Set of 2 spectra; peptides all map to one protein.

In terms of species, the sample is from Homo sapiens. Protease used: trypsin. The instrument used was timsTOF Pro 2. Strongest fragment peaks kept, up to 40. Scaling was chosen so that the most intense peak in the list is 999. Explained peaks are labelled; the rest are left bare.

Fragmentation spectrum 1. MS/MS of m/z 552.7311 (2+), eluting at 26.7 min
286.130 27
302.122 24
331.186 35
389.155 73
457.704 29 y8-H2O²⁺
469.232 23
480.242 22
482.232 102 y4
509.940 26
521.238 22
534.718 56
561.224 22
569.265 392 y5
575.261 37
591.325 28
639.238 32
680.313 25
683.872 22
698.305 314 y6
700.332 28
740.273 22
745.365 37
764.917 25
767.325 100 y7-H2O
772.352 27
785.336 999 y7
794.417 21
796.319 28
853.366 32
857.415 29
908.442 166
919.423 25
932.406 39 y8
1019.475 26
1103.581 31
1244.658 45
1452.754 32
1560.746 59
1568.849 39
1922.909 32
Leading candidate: DGFSESYGSR (confident, 99%)

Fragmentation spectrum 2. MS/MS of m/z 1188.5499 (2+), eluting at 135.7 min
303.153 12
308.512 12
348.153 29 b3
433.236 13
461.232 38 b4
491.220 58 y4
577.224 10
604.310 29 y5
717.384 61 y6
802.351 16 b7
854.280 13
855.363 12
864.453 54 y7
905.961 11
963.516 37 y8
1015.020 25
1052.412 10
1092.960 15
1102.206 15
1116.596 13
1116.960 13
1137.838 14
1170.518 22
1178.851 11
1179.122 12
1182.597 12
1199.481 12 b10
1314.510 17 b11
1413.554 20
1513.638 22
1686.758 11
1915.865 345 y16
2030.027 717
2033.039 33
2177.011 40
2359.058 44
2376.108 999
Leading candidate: EAFLPEDSYM[Oxidation]DVVFLIDNSR (confident, 99%)

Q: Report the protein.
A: Collagen alpha-5(VI) chain (COL6A5, A8TX70).